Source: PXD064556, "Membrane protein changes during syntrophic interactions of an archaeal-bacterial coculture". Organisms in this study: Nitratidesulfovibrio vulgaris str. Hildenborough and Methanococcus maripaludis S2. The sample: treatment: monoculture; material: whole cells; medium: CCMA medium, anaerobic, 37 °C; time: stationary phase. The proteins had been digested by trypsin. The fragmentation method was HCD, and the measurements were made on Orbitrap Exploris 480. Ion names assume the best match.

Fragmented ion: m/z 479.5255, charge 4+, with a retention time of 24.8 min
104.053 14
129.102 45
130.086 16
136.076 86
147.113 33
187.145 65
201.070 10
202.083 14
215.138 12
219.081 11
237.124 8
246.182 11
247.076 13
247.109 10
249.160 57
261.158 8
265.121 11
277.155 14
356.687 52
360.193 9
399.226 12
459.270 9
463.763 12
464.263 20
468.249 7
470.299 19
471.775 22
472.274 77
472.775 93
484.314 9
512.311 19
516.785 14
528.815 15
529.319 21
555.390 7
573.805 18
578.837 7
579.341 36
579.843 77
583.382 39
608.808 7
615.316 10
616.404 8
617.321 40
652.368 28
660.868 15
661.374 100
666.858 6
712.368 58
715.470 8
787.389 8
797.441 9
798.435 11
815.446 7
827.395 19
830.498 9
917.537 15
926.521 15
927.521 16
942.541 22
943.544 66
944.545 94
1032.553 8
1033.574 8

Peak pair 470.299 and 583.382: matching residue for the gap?
That is a gap of 113.083, so it matches leucine or isoleucine (L/I) (residue mass 113.084).

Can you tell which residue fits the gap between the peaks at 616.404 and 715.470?
Subtraction gives 99.066, which matches the residue mass of valine (V) (99.068).

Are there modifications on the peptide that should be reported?
No, none to report.

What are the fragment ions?
147.113 [y1 +K]; 246.182 [y2 +V]; 616.404 [y5 +EKI]; 715.470 [y6 +V]; 830.498 [y7 +D]; 917.537 [y8 +S]; 459.270 [y8 2+]; 1032.553 [y9 +D]; 516.785 [y9 2+]; 573.805 [y10 2+ +N]; 617.321 [y11 2+ +S]; 666.858 [y12 2+ +V]; 470.299 [b4]; 583.382 [b5 +I]; 129.102 [y1-H2O]; 130.086 [y1-NH3]; 608.808 [y11-NH3 2+]; 555.390 [a5]

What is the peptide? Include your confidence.
VKIEIVSNDSDVEKIVK
ID confidence: 99%
Probably mixed in: MDPFGTYK (2+, m/z 479.72): 247.076 [b2]; 468.249 [y4]; 615.316 [y5]; 712.368 [y6]; 827.395 [y7]